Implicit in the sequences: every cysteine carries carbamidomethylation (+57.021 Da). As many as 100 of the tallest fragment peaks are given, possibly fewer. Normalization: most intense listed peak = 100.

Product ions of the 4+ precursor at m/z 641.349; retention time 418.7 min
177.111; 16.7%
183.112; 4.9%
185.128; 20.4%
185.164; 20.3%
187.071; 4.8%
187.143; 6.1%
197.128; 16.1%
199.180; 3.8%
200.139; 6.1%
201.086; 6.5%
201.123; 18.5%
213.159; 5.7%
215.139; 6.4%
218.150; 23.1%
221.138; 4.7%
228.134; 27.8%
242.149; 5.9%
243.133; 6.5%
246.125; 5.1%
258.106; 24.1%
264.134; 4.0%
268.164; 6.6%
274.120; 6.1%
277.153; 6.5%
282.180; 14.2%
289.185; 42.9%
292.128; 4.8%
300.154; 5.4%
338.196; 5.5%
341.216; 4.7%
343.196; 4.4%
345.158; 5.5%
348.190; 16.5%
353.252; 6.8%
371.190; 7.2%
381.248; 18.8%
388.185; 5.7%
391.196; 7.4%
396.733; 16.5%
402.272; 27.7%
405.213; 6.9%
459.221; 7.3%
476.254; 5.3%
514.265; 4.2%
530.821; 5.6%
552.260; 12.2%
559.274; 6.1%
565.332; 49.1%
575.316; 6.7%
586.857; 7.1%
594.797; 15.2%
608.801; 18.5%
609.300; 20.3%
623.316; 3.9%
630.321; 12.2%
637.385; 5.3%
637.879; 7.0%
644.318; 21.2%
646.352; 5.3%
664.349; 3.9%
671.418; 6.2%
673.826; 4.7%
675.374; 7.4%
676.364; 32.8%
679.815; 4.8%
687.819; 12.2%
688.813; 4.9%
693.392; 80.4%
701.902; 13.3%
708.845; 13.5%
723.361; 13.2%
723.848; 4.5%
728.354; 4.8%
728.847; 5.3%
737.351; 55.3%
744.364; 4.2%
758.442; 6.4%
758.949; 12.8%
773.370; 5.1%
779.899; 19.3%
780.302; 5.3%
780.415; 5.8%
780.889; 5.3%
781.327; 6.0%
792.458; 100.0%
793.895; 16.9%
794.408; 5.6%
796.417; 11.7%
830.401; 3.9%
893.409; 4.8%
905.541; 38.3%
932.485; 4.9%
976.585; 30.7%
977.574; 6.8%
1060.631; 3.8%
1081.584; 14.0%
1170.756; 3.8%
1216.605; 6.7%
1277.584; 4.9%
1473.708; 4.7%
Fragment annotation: 792.458 -> y_7, 693.392 -> y_6, 737.351 -> b_14++, 565.332 -> y_5, 289.185 -> y_3, 905.541 -> y_8, 676.364 -> y_6-NH3, 976.585 -> y_9, 228.134 -> VQ internal, 402.272 -> y_4, 258.106 -> AEG internal, 218.150 -> y_2, 644.318 -> b_12++, 185.128 -> AI internal, 609.300 -> b_11++ iso1, 185.164 -> IV-CO internal, 381.248 -> b_4, 201.123 -> y_2-NH3, 608.801 -> b_11++, 793.895 -> b_15++, 348.190 -> YLA internal, 396.733 -> y_7++, 197.128 -> b_2, 282.180 -> PAI internal, 708.845 -> b_13++, 552.260 -> b_10++, 796.417 -> b_8, 391.196 -> VQY internal, 371.190 -> LAEG internal, 405.213 -> QYL internal, 353.252 -> a_4, 1216.605 -> b_11, 268.164 -> b_3, 277.153 -> YL internal, 201.086 -> AE internal, 274.120 -> CL internal, 200.139 -> y_2-H2O, 242.149 -> GIA internal, 213.159 -> IV internal, 345.158 -> CLA internal, 300.154 -> EGI internal, 728.847 -> b_14-NH3++, 246.125 -> CL-CO internal, 932.485 -> y_17-H2O++, 728.354 -> b_14-H2O++, 292.128 -> QY internal, 187.071 -> EG internal, 341.216 -> IVQ internal, 1473.708 -> b_14, 264.134 -> QY-CO internal
Best hit: VPAIKDGDFCLAEGIAIVQYLAAK
Confidence: very strong, 99%
Modifications: only the fixed ones; Formula: C117H188N28O34S; Backbone bonds with an ion: 17 of 23; Order not shown by the fragments: V1-P2, K5-D8, F9-C10, A23-K24

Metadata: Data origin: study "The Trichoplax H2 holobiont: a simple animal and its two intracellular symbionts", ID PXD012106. Sample source (organism): Trichoplax sp. H2. Conditions of this sample: material: whole animals. Digestion: trypsin. The instrument in this experiment was Q Exactive; ions were fragmented by HCD.